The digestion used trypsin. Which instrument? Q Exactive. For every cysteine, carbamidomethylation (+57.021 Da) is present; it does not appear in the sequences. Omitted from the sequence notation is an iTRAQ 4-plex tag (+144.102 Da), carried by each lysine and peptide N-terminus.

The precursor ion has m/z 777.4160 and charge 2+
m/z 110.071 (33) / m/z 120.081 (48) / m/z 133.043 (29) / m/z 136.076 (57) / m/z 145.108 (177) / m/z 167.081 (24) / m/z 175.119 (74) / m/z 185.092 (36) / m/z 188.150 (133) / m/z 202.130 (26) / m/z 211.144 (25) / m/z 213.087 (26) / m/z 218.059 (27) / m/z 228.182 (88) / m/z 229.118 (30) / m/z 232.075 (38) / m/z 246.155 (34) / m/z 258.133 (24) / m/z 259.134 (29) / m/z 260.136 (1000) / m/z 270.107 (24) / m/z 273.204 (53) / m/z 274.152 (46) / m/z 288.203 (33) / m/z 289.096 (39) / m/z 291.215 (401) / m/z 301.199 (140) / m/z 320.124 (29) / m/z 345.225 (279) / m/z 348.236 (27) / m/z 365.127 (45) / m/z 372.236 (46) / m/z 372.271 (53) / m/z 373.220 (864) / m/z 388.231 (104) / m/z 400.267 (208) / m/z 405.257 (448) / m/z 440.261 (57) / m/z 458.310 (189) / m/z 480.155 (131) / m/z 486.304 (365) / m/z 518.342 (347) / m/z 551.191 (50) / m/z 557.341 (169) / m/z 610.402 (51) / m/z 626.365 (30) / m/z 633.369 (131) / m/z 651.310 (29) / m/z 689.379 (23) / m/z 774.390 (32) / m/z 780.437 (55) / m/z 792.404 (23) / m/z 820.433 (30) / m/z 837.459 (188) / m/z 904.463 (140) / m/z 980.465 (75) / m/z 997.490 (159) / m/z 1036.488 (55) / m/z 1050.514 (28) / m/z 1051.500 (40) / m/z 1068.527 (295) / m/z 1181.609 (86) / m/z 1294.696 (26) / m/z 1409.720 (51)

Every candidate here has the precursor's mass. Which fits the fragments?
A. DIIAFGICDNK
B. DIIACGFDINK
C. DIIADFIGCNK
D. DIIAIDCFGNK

B - DIIACGFDINK. Counting the matched b and y ions gives 10 for A, 16 for B, 10 for C and 10 for D.

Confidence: 99%
Matched peaks: 120.081 (imm F) | 133.043 (imm C(cam)) | 145.108 (whole tag) | 218.059 (int(CG)) | 229.118 (int(DI)) | 232.075 (int(AC)) | 260.136 (b1) | 273.204 (y1-H2O) | 289.096 (int(ACG)) | 291.215 (y1) | 320.124 (int(GFD)) | 345.225 (a2) | 365.127 (int(CGF)) | 373.220 (b2) | 388.231 (y2-NH3) | 405.257 (y2) | 458.310 (a3) | 480.155 (int(CGFD)) | 486.304 (b3) | 518.342 (y3) | 557.341 (b4) | 633.369 (y4) | 774.390 (b6) | 780.437 (y5) | 820.433 (y6-NH3) | 837.459 (y6) | 980.465 (y7-NH3) | 997.490 (y7) | 1036.488 (b8) | 1050.514 (y8-H2O) | 1051.500 (y8-NH3) | 1068.527 (y8) | 1181.609 (y9) | 1294.696 (y10)